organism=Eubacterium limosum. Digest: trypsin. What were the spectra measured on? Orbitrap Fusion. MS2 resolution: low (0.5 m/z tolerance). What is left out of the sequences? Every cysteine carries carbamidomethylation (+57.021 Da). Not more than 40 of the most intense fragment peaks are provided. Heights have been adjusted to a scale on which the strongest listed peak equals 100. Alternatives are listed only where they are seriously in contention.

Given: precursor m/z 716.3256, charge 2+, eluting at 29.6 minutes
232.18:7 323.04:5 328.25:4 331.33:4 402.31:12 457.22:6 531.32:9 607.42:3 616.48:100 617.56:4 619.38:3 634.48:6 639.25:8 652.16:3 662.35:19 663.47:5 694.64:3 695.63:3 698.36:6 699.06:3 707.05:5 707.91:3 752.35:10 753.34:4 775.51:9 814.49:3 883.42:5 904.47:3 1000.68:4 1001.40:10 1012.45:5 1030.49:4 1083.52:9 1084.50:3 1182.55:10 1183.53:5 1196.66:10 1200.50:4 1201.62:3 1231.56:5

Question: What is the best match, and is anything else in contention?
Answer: EAPDDEIMEAVGR
Confidence: 99%

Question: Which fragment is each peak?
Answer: 616.48 y11^2+, 662.35 y6, 402.31 y4, 752.35 b7-H2O, 1182.55 b11-H2O, 531.32 y5, 1083.52 b10-H2O, 775.51 y7, 639.25 b6-H2O, 232.18 y2, 883.42 b8-H2O, 1012.45 b9-H2O, 1231.56 y11, 663.47 y6 iso1, 1030.49 b9, 1200.50 b11, 331.33 y3, 1084.50 b10-H2O iso1, 904.47 y8, 1201.62 b11 iso1

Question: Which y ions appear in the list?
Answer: y2, y3, y4, y5, y6, y7, y8 and y11.

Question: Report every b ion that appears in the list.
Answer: b9 and b11.

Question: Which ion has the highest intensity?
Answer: m/z: 616.48 | Ion: y11^2+ | Description: the last 11 residues (PDDEIMEAVGR), charge 2+